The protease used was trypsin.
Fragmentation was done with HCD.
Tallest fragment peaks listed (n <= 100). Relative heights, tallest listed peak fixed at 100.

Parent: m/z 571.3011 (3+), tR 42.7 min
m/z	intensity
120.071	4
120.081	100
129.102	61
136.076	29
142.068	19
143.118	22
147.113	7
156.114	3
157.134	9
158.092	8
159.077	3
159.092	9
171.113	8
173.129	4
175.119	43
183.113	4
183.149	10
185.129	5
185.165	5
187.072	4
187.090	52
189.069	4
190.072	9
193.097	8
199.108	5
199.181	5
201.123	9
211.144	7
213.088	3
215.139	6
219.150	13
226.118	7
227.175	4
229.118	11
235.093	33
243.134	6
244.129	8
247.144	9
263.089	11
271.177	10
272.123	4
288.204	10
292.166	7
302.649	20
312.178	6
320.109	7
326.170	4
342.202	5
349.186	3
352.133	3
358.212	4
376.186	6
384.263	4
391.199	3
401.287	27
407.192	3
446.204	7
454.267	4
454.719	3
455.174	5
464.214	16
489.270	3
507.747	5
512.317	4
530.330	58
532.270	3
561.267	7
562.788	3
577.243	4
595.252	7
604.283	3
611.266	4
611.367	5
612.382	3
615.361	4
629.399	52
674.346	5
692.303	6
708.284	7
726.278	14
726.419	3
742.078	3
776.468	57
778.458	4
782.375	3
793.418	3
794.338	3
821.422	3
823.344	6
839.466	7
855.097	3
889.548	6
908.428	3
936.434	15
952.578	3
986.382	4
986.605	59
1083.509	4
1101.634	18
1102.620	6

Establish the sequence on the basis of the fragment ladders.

From precursor m/z 571.3011 and charge 3+, the neutral mass comes to 1710.881 Da.

The y series goes from the C-terminus, and its starting value is water plus a proton (19.018):
y1 175.119: +156.101 = R
y2 288.204: +113.085 = L/I
y3 401.287: +113.083 = L/I
y4 530.330: +129.043 = E
y5 629.399: +99.069 = V
y6 776.468: +147.069 = F
y7 889.548: +113.080 = L/I
y8 986.605: +97.057 = P
y9 1101.634: +115.029 = D
Whole peptide (MH+) minus the last y ion: 610.25 = an unread stretch

b series from the N-terminal end, starting value H+ (1.007):
b2 263.089: +262.082 = a gap, perhaps D + F, or D + M(+15.99), or M + M
b3 320.109: +57.020 = G
b5 611.266: +291.157 = a gap, perhaps K + Y
b7 823.344: +212.078 = a gap, perhaps D + P
b8 936.434: +113.090 = L/I
b9 1083.509: +147.075 = F

What the steps support is [gap 262.082]G[gap 291.157]DPLFVELLR; they leave the rest open. Mass does not tell L from I, so L stands for either.

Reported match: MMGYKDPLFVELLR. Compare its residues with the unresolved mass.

262.082 = MM (calculated 262.081)
291.157 = YK (calculated 291.158)
Peptide mass: 1710.884 Da (calculated).

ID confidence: 99%
Peak annotations:
175.119  y1
288.204  y2
401.287  y3
530.330  y4
629.399  y5
776.468  y6
889.548  y7
986.605  y8
1101.634  y9
615.361  y10^2+
263.089  b2
320.109  b3
611.266  b5
823.344  b7
936.434  b8
1083.509  b9
158.092  y1-NH3
271.177  y2-NH3
384.263  y3-NH3
512.317  y4-H2O
708.284  b6-H2O
235.093  a2
183.149  internal PL-CO
189.069  internal MG
199.181  internal LL-CO
201.123  internal VE-CO
211.144  internal PL
213.088  internal DP
215.139  internal EL-CO
219.150  internal FV-CO
227.175  internal LL
229.118  internal VE
243.134  internal EL
244.129  internal KD
247.144  internal FV
292.166  internal YK
326.170  internal DPL
342.202  internal VEL
349.186  internal GYK
352.133  internal MGY
358.212  internal PLF
376.186  internal FVE
407.192  internal YKD
454.267  internal KDPL
464.214  internal GYKD
489.270  internal LFVE
120.081  imm. F
136.076  imm. Y